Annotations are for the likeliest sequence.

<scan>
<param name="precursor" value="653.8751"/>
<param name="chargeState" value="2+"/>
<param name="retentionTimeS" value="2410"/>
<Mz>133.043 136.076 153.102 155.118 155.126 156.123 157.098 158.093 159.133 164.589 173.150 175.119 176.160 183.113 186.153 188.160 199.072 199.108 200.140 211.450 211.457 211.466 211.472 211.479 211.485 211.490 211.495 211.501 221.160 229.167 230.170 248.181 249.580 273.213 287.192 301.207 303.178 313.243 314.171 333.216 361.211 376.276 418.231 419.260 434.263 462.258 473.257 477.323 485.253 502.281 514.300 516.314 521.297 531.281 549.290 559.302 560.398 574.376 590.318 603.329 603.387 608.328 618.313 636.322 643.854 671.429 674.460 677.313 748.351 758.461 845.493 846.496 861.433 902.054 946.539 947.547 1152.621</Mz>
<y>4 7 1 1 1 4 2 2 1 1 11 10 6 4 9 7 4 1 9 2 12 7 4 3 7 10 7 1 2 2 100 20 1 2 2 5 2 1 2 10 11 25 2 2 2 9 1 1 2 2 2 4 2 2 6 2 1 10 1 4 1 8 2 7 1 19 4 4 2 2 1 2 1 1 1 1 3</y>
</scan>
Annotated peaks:
376.276: y1 +K[TMT6plex]
477.323: y2 +T
574.376: y3 +P
671.429: y4 +P
758.461: y5 +S
845.493: y6 +S
946.539: y7 +T
361.211: b1 +[TMT6plex]-M
462.258: b2 +T
549.290: b3 +S
636.322: b4 +S
531.281: b3-H2O
618.313: b4-H2O
333.216: a1
434.263: a2
521.297: a3
608.328: a4
230.170: cleaved tag
947.547: y7 M+1
Possible identities:
1. [TMT6plex]-MTSSPPTK[TMT6plex]	99%
Modified residues: a TMT 6/10/11-plex tag on the N-terminus and a TMT 6/10/11-plex tag on K8
Mass error: -0.9 ppm
Intensity explained: 50%
Backbone bonds with an ion: 7 of 7
From protein: G-rich sequence factor 1 (Grsf1, Q8C5Q4)

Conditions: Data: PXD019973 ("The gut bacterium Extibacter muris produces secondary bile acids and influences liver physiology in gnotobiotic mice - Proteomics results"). Taxonomy: Mus musculus. The sample: material: liver. The enzyme used for digestion was trypsin. Instrument for these spectra: Q Exactive HF.